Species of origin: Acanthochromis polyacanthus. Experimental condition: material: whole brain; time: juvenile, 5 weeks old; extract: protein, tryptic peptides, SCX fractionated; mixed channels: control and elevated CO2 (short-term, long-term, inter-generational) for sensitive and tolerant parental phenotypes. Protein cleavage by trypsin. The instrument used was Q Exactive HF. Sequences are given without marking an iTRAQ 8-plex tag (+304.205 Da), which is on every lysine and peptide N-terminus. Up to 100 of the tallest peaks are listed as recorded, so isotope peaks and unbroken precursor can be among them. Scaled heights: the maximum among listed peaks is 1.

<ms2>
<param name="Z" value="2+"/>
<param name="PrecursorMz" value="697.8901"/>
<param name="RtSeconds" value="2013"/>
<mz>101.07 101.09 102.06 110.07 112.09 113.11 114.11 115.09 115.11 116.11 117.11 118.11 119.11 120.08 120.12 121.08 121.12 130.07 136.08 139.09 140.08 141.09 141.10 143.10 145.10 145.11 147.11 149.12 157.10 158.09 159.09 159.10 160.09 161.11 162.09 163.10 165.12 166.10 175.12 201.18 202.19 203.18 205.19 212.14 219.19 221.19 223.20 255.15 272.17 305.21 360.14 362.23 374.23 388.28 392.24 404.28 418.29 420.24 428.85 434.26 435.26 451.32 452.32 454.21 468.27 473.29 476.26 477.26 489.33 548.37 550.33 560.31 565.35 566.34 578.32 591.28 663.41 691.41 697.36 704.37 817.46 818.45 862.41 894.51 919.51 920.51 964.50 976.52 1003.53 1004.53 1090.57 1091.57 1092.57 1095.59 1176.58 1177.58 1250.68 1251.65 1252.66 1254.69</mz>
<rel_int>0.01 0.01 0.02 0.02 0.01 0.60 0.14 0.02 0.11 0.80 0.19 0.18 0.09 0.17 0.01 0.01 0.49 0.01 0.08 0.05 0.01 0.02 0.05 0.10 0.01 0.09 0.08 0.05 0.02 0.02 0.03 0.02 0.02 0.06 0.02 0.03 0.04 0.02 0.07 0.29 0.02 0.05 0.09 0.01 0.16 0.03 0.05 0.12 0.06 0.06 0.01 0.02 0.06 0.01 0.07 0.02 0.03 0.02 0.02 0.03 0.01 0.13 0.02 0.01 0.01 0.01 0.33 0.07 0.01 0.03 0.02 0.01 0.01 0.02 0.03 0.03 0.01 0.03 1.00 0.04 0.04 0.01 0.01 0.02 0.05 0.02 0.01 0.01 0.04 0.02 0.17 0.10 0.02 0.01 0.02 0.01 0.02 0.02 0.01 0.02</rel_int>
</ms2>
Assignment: SWLLDGFPR
Reliability: 0.99
Next best: none
Modifications: only the fixed ones | Elemental formula: C59[13C]7H99N16[15N]O16 | Calculated mass: 1393.7661 Da | Precursor mass error: -0.3 ppm | Intensity explained: 50% | From protein: GTP:AMP phosphotransferase AK3, mitochondrial (AK3, A0A3Q1EYE4) | Location: 83-91 | Precursor neutral mass: 1393.766 Da | Residues whose order the peaks leave open: none
Labelled peaks: imm. R-NH3 112.09, reporter ion 113.11, reporter ion 114.11, reporter ion 115.11, reporter ion 116.11, reporter ion 117.11, reporter ion 118.11, reporter ion 119.11, reporter ion 120.12, reporter ion 121.12, y1-NH3 158.09, imm. W 159.09, y1 175.12, y2-NH3 255.15, y2 272.17, intact tag 305.21, b1 392.24, y4 476.26, y4 13C 477.26, a2 550.33, b2-H2O 560.31, b2 578.32, y5 591.28, a3 663.41, b3 691.41, y6 704.37, y7 817.46, b5 919.51, b6 976.52, y8 1003.53, y8 13C 1004.53